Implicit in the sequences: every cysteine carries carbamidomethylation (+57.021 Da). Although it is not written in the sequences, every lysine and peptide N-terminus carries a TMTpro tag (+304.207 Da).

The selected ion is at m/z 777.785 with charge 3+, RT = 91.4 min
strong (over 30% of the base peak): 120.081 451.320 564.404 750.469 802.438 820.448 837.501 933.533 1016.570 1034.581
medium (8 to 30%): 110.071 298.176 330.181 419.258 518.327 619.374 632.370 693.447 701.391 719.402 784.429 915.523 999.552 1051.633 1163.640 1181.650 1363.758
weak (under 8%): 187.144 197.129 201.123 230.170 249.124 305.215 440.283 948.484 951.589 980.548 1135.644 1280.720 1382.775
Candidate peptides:
1. NVNSTLTFVTLSGELK (confidence 0.99)
Modified residues: only the fixed ones
Share of listed intensity explained: 86%
Cleavages seen: 14 of 15
Residues the ladder does not order: T10-L11
What each peak is: imm F at 120.081; VT internal at 201.123; TF internal at 249.124; intact tag at 305.215; b1+ at 419.258; y1+ at 451.320; b2+ at 518.327; y2+ at 564.404; b3+ at 632.370; y3+ at 693.447; b4-H2O+ at 701.391; b4+ at 719.402; y4+ at 750.469; b5-H2O+ at 802.438; b5+ at 820.448; y5+ at 837.501; b6-H2O+ at 915.523; b6+ at 933.533; b7-H2O+ at 1016.570; b7+ at 1034.581; y7+ at 1051.633; b8-H2O+ at 1163.640; b8+ at 1181.650; b9+ at 1280.720; b10-H2O+ at 1363.758

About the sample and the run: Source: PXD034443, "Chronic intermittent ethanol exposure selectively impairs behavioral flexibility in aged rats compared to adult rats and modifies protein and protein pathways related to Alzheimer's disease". Organism(s): Rattus norvegicus. Recorded for this sample: material: hippocampus; time: young adult (8 weeks old at start); tmt mix: ethanol gavage and water gavage rats; fraction: 13. The proteins underwent trypsin digestion. The instrument was Q Exactive HF.